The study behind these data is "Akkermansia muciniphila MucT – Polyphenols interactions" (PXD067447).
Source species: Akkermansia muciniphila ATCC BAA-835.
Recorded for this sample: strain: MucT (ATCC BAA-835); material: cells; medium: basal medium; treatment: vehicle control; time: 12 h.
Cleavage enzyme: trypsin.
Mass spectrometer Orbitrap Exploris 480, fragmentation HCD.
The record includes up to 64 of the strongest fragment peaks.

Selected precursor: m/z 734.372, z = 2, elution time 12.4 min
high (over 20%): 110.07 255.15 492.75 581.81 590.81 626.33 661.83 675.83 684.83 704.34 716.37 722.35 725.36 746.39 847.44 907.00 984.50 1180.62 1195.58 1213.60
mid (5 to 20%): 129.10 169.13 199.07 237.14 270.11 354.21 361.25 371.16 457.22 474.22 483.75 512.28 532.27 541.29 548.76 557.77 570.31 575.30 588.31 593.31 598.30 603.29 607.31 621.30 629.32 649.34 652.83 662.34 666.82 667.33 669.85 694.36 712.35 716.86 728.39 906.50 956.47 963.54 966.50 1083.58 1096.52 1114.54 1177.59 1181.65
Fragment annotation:
110.07  H immonium
199.07  b2-18
237.14  y2-18
255.15  y2
270.11  b3-18
354.21  y3
483.75  y9-18^2
492.75  y9^2
512.28  y5
548.76  b11-18^2
557.77  b11^2
581.81  y11-18^2
590.81  y11^2
593.31  a6
598.30  b12-18^2
603.29  b6-18
621.30  b6
626.33  y12^2
629.32  int. PHGTVH
649.34  y6
666.82  b13-18^2
669.85  y13^2
675.83  b13^2
694.36  a7
704.34  b7-18
722.35  b7
725.36  prec-18^2
746.39  y7
847.44  y8
956.47  b9
984.50  y9
1096.52  b11-18
1180.62  y11
1195.58  b12-18
1213.60  b12
Assignment: ESAPVHTPHGTVHV (confidence 99%)
PTMs: none
Chemical formula: C64H98N20O20
Theoretical neutral mass: 1466.7266 Da
Intensity explained: 71%
Backbone bonds with an ion: 11 of 13
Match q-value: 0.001
Protein's organism: Akkermansia muciniphila
Precursor neutral mass: 1466.729 Da
Termini: one end was not made by the enzyme
Order not shown by the fragments: P4-V5, G10-T11